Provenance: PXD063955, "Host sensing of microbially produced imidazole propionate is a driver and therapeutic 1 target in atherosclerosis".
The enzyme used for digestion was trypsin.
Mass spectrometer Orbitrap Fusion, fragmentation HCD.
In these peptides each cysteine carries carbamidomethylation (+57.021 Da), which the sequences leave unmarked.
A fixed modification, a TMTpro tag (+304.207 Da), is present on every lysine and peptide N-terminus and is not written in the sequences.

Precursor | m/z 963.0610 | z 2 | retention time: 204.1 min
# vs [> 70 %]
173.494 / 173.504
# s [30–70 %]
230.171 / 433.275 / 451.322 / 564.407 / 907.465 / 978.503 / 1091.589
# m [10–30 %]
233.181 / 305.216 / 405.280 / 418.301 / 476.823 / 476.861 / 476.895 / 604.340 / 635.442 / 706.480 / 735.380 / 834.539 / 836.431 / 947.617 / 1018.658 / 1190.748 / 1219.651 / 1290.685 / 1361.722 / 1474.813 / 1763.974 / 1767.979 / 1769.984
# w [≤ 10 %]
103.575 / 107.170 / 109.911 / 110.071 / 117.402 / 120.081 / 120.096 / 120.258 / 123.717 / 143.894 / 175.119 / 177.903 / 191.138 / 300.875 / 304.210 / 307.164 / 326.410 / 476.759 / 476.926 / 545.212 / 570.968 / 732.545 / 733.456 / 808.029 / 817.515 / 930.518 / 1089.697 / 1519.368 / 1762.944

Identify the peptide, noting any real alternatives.
QGNMTAALQAALK (99%)

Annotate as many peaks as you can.
305.216 is cleaved tag | 405.280 is a1 | 433.275 is b1 | 451.322 is y1 | 564.407 is y2 | 604.340 is b3 | 635.442 is y3 | 706.480 is y4 | 735.380 is b4 | 817.515 is y5-NH3 | 834.539 is y5 | 836.431 is b5 | 907.465 is b6 | 947.617 is y6 | 978.503 is b7 | 1018.658 is y7 | 1089.697 is y8 | 1091.589 is b8 | 1190.748 is y9 | 1219.651 is b9 | 1290.685 is b10 | 1361.722 is b11 | 1474.813 is b12

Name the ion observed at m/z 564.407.
Ion y2 is the peak at m/z 564.407: the last 2 residues (LK), charge 1+.

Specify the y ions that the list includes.
y1, y2, y3, y4, y5, y6, y7, y8 and y9.